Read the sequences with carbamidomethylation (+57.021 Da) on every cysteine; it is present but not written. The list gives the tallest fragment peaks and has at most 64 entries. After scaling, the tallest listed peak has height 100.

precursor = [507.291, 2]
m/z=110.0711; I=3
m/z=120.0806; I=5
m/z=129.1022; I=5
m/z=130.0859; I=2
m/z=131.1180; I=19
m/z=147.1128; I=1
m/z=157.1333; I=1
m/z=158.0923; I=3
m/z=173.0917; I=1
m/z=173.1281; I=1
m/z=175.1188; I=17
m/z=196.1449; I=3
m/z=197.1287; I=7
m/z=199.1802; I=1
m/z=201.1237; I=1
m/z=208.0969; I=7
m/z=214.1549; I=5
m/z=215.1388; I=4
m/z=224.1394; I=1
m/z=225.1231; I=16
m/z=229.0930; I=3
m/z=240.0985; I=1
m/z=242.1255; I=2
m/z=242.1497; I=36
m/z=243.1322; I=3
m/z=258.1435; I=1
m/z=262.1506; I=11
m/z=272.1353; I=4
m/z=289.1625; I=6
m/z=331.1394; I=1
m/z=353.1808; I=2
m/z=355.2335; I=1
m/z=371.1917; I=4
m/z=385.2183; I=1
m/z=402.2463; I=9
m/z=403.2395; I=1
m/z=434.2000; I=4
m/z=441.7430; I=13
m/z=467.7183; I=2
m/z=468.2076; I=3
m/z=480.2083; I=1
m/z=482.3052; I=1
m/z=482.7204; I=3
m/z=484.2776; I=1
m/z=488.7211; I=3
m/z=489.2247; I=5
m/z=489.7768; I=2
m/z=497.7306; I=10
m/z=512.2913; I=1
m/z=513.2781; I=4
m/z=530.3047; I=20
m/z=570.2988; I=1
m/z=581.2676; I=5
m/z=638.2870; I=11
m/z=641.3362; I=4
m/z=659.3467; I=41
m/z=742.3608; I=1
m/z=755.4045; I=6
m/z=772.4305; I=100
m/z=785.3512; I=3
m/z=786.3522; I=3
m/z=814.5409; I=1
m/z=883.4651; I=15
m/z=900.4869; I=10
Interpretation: IQIEQLNR - firm, 99%
Modified residues: none | Elemental formula: C43H76N14O14 | Bond coverage: 7 of 7 | Protein match: Prefoldin subunit 1 (PFDN1, O60925) | Protein positions: 32-39 | Observed mass: 1012.567 Da | Order taken from the database: none
Annotated peaks:
- y1-NH3+, 158.0923
- y1+, 175.1188
- a2+, 214.1549
- IE-CO internal, 215.1388
- b2-H2O+, 224.1394
- b2-NH3+, 225.1231
- b2+, 242.1497
- IE internal, 243.1322
- y2-NH3+, 272.1353
- y2+, 289.1625
- QIE-H2O internal, 353.1808
- b3+, 355.2335
- QIE internal, 371.1917
- y3-NH3+, 385.2183
- y3+, 402.2463
- y7-H2O++, 441.7430
- b4+, 484.2776
- y4-H2O+, 512.2913
- y4-NH3+, 513.2781
- y4+, 530.3047
- y5-H2O+, 641.3362
- y5+, 659.3467
- y6-NH3+, 755.4045
- y6+, 772.4305
- y7-NH3+, 883.4651
- y7+, 900.4869

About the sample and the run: The sample material stems from Homo sapiens. Precursor fragmentation: HCD.